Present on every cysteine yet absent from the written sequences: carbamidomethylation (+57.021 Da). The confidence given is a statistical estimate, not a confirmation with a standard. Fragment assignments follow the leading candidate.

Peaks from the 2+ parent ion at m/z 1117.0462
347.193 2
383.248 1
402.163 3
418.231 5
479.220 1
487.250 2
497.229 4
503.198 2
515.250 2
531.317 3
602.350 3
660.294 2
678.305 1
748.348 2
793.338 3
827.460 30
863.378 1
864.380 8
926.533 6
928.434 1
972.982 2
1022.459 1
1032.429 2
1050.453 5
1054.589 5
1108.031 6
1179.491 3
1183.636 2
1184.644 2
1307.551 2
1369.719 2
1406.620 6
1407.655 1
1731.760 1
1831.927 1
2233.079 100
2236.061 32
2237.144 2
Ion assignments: y3+ at 347.193; b5+ at 402.163; y4+ at 418.231; a6+ at 487.250; b6-H2O+ at 497.229; b6+ at 515.250; y5+ at 531.317; y6+ at 602.350; b7-H2O+ at 660.294; b7+ at 678.305; b8+ at 793.338; y9+ at 827.460; b9+ at 864.380; y10+ at 926.533; a10+ at 1022.459; b10-H2O+ at 1032.429; b10+ at 1050.453; y11+ at 1054.589; precursor-H2O++ at 1108.031; b11+ at 1179.491; y12+ at 1183.636; y12+ isotope at 1184.644; b12+ at 1307.551; y13+ at 1369.719; b13+ at 1406.620; y17+ at 1831.927; precursor+ at 2233.079
Proposed sequence: GDAGTIYDAWEQVPGAALAEAK
Estimated probability: 99%
Close rivals: nothing close
Modifications: none; Matched intensity: 82%; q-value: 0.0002; Protein's organism: Caulobacter vibrioides; Cleavage: one end was not made by the enzyme

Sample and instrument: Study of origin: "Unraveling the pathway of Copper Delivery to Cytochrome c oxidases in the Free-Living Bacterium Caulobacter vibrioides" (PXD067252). Sampled organism(s): Caulobacter vibrioides NA1000. Conditions of this sample: strain: NA1000; material: whole cells. The protein sample was treated with trypsin for digestion. Spectra were acquired on timsTOF Pro.